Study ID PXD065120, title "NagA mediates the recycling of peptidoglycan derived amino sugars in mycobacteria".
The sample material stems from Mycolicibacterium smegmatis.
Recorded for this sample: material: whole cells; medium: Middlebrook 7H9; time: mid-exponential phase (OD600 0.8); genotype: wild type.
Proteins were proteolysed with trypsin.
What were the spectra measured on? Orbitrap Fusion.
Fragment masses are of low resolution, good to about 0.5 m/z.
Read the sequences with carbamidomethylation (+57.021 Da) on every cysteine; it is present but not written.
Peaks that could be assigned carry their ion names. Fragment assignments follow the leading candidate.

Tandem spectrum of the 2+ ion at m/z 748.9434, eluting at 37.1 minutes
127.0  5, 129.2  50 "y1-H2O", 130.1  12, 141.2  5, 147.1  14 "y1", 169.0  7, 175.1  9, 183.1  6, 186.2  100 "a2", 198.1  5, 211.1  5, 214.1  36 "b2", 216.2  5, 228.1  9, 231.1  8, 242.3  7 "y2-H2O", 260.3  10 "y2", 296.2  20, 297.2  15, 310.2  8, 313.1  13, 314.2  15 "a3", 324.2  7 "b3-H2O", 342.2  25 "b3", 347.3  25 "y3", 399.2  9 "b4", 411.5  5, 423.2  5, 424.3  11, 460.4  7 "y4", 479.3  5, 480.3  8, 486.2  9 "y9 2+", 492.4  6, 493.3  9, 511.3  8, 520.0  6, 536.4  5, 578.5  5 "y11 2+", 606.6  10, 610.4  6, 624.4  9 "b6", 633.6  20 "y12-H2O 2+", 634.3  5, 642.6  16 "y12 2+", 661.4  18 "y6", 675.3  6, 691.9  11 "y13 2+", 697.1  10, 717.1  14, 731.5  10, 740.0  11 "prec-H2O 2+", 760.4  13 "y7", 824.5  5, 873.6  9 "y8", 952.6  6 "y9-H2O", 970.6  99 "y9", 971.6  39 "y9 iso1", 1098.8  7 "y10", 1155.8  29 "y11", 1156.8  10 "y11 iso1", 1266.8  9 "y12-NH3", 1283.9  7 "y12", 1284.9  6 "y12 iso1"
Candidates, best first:
- NVQGKPIVNSISLK | 99%
PTMs: none | Monoisotopic mass: 1495.8722 Da | Precursor error: +0.0 ppm | Explained intensity: 71% | Backbone bonds with an ion: 12 of 13 | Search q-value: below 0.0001 | Taxon: Mycolicibacterium smegmatis | Precursor neutral mass: 1495.872 Da | Residues whose order the peaks leave open: N9-S10